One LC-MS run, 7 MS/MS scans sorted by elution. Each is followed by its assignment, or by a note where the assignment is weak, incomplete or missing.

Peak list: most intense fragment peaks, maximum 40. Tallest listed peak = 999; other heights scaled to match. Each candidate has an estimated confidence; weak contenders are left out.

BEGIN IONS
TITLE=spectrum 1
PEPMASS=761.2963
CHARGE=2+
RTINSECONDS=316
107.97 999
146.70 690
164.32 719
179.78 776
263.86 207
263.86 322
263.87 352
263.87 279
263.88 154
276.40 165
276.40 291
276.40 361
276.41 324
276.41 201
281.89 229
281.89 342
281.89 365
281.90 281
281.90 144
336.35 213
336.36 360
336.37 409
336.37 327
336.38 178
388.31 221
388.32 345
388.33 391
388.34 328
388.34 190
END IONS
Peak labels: nothing assigned
Call: unassigned

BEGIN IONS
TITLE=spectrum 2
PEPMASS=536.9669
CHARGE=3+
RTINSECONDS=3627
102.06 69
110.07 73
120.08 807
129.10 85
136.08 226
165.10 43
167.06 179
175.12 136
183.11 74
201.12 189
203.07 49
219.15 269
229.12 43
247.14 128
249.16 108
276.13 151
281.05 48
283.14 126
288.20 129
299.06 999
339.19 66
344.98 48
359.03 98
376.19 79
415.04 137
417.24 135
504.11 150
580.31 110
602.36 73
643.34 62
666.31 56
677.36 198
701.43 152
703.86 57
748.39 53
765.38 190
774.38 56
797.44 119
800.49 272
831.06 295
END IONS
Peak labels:
102.06 immonium E
110.07 immonium H
136.08 immonium Y
175.12 y1
288.20 y2
417.24 y3
580.31 y4
748.39 y6
Call: QVLIAAHQPAYELR
Conf.: 0.75
Other contenders: none close

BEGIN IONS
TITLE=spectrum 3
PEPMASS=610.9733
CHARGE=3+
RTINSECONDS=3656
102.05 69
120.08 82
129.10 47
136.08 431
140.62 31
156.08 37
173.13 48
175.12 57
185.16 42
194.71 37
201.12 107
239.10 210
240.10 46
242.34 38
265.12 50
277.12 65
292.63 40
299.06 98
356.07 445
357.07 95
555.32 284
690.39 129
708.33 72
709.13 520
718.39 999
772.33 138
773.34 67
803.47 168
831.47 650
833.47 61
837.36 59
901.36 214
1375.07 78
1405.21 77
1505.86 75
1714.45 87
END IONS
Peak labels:
102.05 immonium E
120.08 b2-NH3²⁺
129.10 y1-H2O
136.08 immonium Y
555.32 b5
690.39 a6
708.33 y6-CH4SO
718.39 b6
772.33 y6
831.47 b7
901.36 y7
Call: RVVEAYLVEYNNM(+15.99)SK
Conf.: 0.90
Other contenders: none close
Error: -0.1 ppm; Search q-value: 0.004; Residues whose order the peaks leave open: R1-A5, Y10-K15

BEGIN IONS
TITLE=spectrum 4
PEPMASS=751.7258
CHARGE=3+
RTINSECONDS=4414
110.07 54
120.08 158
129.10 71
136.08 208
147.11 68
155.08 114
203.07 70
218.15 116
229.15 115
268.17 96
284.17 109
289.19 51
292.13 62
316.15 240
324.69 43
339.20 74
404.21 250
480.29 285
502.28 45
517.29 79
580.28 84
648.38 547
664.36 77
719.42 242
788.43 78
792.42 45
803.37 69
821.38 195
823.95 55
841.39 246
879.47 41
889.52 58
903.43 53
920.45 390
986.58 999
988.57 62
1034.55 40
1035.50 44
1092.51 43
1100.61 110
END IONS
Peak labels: nothing assigned
Call: unidentified

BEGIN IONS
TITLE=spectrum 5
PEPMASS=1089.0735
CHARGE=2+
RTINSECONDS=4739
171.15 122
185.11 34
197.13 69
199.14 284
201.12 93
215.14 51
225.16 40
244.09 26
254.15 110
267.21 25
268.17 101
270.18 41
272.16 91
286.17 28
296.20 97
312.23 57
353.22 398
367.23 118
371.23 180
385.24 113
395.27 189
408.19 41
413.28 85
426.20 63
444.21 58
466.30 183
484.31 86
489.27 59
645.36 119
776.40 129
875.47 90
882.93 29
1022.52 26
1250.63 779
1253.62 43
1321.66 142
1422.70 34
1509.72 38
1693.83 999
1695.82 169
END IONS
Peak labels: nothing assigned
Call: none found

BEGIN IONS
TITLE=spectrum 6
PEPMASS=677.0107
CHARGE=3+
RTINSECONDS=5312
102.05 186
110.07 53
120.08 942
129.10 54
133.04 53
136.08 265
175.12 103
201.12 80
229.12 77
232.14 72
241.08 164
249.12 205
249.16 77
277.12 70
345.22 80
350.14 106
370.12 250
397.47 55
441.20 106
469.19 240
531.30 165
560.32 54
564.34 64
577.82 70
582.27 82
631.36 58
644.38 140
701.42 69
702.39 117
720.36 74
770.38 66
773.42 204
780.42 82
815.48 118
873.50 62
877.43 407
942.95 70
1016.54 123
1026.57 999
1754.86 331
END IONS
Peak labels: nothing assigned
Call: unknown

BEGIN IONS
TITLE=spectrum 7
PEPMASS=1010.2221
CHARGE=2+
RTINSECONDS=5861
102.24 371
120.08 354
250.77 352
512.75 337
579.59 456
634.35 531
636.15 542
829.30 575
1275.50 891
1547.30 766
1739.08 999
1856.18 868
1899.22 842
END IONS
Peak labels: nothing assigned
Call: no reliable match

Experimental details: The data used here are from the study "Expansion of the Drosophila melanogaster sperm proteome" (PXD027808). Sample: Drosophila melanogaster. Protein cleavage by trypsin. Source instrument: Q Exactive.